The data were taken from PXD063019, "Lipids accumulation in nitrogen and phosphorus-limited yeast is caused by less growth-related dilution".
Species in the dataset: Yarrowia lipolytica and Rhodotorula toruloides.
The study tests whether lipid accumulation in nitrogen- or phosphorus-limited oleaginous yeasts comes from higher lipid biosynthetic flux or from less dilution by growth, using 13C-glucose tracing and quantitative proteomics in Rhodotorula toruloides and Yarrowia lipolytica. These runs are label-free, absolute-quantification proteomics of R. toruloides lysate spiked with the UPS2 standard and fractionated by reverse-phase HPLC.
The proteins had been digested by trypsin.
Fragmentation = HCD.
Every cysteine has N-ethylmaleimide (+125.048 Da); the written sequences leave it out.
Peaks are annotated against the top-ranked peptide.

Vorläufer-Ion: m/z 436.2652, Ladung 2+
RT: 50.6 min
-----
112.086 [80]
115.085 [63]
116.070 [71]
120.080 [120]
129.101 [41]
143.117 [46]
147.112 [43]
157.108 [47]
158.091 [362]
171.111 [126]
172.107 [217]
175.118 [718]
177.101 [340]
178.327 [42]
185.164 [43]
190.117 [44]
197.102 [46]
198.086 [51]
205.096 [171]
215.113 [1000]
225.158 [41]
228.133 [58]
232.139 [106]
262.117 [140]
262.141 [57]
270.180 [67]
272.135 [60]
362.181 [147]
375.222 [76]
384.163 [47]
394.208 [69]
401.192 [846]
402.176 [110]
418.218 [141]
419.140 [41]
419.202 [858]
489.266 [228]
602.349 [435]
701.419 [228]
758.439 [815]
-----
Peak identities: y1-H2O 129.101; a2 143.117; y1 147.112; b2 171.111; y2 262.141; b3 270.180; y3 375.222; y4 489.266; y5 602.349; y6 701.419; y7 758.439
Match: LGVINLDK
Conf.: very high
Alternative assignments: n/a
PTMs: none | Calculated monoisotopic mass: 870.5175 Da | Intensity explained: 26% | Cleavages seen: 7 of 7 | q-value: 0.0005 | Stretches of unproven order: none